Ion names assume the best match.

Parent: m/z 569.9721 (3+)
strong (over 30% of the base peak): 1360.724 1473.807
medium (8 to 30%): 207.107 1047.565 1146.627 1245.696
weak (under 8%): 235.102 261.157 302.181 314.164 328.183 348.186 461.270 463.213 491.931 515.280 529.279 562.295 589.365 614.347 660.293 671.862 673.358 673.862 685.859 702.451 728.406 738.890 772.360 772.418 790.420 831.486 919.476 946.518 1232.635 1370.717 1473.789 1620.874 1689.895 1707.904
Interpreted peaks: 235.102: b2 | 261.157: internal FI | 328.183: internal IDV | 348.186: b3 | 461.270: y4 | 463.213: b4 | 515.280: y9-H2O^2+ | 562.295: b5 | 589.365: y5 | 614.347: y11-H2O^2+ | 671.862: y12-H2O^2+ | 702.451: y6 | 728.406: y13-H2O^2+ | 831.486: y7 | 946.518: y8 | 1047.565: y9 | 1146.627: y10 | 1245.696: y11 | 1360.724: y12 | 1473.807: y13 | 1620.874: y14 | 1707.904: p
Sequence: SFIDVVTDELKKGEK (99%)
PTMs: none; Chemical formula: C76H126N18O26; Explained intensity: 89%; Measured neutral mass: 1706.894 Da

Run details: Peptides were generated by digestion with trypsin.